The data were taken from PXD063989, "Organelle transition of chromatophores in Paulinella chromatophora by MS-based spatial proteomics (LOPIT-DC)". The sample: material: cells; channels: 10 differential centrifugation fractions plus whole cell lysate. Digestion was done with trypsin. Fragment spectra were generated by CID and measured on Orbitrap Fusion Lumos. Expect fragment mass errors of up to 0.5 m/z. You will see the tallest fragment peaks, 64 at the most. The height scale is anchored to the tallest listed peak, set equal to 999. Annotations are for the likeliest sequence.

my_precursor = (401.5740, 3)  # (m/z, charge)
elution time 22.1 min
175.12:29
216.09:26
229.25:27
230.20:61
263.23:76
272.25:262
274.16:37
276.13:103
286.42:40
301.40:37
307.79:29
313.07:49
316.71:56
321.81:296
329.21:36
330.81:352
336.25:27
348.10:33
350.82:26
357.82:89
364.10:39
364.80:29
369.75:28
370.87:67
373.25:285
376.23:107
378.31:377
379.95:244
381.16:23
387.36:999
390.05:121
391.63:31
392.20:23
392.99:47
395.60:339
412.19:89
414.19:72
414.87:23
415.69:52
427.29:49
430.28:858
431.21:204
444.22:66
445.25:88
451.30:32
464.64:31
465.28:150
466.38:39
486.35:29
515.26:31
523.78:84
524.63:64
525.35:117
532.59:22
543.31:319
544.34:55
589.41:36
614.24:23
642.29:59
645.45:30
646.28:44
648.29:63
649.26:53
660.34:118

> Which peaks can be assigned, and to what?
175.12: y_1
373.25: y_3
430.28: y_4
543.31: y_5
336.25: y_7(2+)
379.95: y_8(2+)
445.25: b_2
589.41: b_4
660.34: b_5
330.81: b_5(2+)
387.36: b_6(2+)
412.19: y_4-H2O
525.35: y_5-H2O
427.29: b_2-H2O
321.81: b_5-H2O(2+)
378.31: b_6-H2O(2+)
272.25: y_2 or y_5(2+)
395.60: prec-H2O(3+)
431.21: y_4 iso1
544.34: y_5 iso1

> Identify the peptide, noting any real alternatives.
#1 SK(tmt)SGAIGTPR	secure